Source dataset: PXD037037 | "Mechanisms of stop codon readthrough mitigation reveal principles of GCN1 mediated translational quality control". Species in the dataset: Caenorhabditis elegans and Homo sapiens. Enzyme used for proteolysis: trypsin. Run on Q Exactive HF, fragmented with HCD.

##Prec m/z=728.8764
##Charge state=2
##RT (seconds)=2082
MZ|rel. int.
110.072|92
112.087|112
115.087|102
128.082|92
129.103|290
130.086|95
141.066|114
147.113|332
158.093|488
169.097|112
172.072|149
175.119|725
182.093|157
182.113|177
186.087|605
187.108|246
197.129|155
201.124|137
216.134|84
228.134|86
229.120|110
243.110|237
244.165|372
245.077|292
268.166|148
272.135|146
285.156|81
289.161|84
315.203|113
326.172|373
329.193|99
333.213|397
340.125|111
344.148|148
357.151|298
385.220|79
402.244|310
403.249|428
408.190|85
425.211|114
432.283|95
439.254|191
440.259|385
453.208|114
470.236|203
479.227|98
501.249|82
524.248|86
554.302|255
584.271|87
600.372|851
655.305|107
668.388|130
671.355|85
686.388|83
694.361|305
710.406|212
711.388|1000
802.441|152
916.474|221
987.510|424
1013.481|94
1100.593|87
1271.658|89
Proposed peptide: NAGNLANSDPAVK[Carboxymethyl]K 75% / none of these 25%
Peak annotations: 147.113 -> y1+; 333.213 -> y2+; 432.283 -> y3+; 600.372 -> y5+; 916.474 -> y8+; 987.510 -> y9+; 1100.593 -> y10+; 1271.658 -> y12+; 186.087 -> b2+; 243.110 -> b3+; 357.151 -> b4+; 470.236 -> b5+; 129.103 -> y1-H2O+; 130.086 -> y1-NH3+; 315.203 -> y2-H2O+; 340.125 -> b4-NH3+; 453.208 -> b5-NH3+; 524.248 -> b6-NH3+; 158.093 -> a2+; 268.166 -> internal-PAV; 285.156 -> internal-GNL